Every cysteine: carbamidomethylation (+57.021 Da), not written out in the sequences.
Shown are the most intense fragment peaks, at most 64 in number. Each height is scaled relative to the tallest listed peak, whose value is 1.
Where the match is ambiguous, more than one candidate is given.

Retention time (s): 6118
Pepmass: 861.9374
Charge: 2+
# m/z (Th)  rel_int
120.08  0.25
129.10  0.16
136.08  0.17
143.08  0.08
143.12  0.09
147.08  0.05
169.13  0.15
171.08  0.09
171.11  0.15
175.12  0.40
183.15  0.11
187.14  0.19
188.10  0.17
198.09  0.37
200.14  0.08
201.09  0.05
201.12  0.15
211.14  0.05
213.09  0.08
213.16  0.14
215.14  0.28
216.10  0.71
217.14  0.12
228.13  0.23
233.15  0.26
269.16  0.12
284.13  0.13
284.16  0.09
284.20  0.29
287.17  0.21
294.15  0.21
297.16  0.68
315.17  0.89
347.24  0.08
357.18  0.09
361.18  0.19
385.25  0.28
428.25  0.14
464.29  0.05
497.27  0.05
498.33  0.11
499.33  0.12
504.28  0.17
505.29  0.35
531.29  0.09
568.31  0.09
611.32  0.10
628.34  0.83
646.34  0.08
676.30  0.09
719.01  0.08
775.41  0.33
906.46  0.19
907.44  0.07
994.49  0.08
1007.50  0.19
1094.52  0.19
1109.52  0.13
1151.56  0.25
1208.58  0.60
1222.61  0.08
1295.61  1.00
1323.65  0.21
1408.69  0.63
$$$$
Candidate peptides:
1) NTVLSGGSTMFPGIADR | very strong
Mods: none
Formula: C73H119N21O25S
Mass error: +11.4 ppm
Intensity explained: 64%
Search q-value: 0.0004
Protein match: Actin (NEMVEDRAFT_v1g169611, A7SEB1)
Residues: 296-312
Peak identities:
* 175.12 = y1
* 361.18 = y3
* 531.29 = y5
* 628.34 = y6
* 775.41 = y7
* 906.46 = y8
* 1007.50 = y9
* 1094.52 = y10
* 1151.56 = y11
* 1208.58 = y12
* 1295.61 = y13
* 1408.69 = y14
* 216.10 = b2
* 315.17 = b3
* 428.25 = b4
* 198.09 = b2-H2O
* 297.16 = b3-H2O
* 497.27 = b5-H2O
* 611.32 = b7-H2O
* 188.10 = a2
* 287.17 = a3
* 143.12 = internal GI-CO
* 171.11 = internal GI
* 201.12 = internal TV
* 213.16 = internal VL
* 357.18 = internal GIAD
* 120.08 = immonium F

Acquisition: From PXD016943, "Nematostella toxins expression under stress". Species sampled: Nematostella vectensis. The study asks how abiotic stress affects venom (toxin) production in the sea anemone Nematostella vectensis from populations along a latitudinal cline. For proteomics, female polyps from a Massachusetts and a North Carolina population were exposed to a combined stress (heat, salinity, UV) or kept at control conditions, and their proteomes were compared by label-free quantification, with control and stress samples run in pairs and technical triplicates. Cleaved with trypsin. The measurements used Q Exactive as the mass spectrometer and HCD for fragmentation.